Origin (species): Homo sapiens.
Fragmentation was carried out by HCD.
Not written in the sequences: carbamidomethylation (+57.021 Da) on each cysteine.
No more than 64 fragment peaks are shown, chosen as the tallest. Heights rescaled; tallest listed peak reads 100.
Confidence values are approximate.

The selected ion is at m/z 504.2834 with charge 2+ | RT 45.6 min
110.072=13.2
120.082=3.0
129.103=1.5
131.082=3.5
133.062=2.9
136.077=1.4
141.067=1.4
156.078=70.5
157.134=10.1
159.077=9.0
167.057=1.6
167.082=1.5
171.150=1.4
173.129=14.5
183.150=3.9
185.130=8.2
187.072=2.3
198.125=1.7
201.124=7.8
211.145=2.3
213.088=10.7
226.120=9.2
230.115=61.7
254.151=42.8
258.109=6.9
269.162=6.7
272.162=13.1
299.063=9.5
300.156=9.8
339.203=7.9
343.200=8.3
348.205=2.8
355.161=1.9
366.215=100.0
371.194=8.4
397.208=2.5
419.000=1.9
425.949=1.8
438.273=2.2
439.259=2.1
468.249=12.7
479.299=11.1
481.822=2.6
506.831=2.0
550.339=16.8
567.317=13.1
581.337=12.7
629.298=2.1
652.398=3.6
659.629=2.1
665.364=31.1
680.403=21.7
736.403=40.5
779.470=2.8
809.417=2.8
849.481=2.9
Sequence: ASLADALPLH
ID confidence: secure, 99%
Chemical formula: C45H74N12O14; Calculated monoisotopic mass: 1006.5447 Da; Species: Homo sapiens; Measured neutral mass: 1006.552 Da
Matched peaks: 366.215 y3 | 156.078 y1 | 254.151 b3-H2O | 736.403 y7 | 665.364 y6 | 550.339 y5 | 173.129 int SL-CO | 110.072 imm. H | 272.162 b3 | 479.299 y4 | 157.134 int LA-CO | 300.156 int LAD | 159.077 b2 | 371.194 int LADA | 343.200 b4 | 185.130 int LA | 201.124 int SL | 258.109 int ADA | 269.162 y2 | 183.150 int LP-CO | 131.082 a2 | 849.481 y8 | 348.205 y3-H2O | 397.208 int DALP | 211.145 int LP | 187.072 int AD | 141.067 b2-H2O